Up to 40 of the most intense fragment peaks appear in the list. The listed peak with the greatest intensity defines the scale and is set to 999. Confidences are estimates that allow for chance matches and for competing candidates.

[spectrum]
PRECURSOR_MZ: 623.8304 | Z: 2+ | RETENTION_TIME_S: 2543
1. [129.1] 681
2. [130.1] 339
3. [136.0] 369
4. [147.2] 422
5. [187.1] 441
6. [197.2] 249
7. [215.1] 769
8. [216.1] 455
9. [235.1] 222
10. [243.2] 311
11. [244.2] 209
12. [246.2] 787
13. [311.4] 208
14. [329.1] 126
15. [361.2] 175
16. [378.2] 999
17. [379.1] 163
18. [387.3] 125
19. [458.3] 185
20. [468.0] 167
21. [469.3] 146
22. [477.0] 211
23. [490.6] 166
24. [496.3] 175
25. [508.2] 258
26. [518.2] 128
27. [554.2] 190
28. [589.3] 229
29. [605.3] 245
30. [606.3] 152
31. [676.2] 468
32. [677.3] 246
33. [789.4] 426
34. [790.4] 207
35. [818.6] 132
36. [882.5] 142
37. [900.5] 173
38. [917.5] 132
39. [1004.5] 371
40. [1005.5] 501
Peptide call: EISQLSALEEK (confidence 99%)
Modified residues: none
Error: +0.8 ppm
Share of listed intensity explained: 42%
Cleavages seen: 7 of 10
Fragment assignments:
* 215.1 = a2
* 129.1 = y1-H2O
* 676.2 = y6
* 789.4 = y7
* 147.2 = y1
* 1004.5 = y9
* 243.2 = b2
* 677.3 = y6 13C
* 589.3 = y5
* 790.4 = y7 13C
* 554.2 = b5-NH3
* 458.3 = b4
* 900.5 = y8-NH3
* 917.5 = y8
* 518.2 = y4
* 387.3 = y3-H2O

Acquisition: Sample: Xenopus laevis. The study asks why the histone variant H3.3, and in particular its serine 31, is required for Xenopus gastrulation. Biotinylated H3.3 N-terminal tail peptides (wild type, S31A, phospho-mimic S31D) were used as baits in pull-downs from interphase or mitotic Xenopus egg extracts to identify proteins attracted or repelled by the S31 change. Recorded for this sample: material: egg extract; extract: biotinylated H3.3 N-terminal tail peptide pull-down, streptavidin beads. The proteins underwent trypsin digestion. Fragmentation was carried out by HCD, with Orbitrap Fusion as the instrument. Fragment tolerance: 0.5 m/z.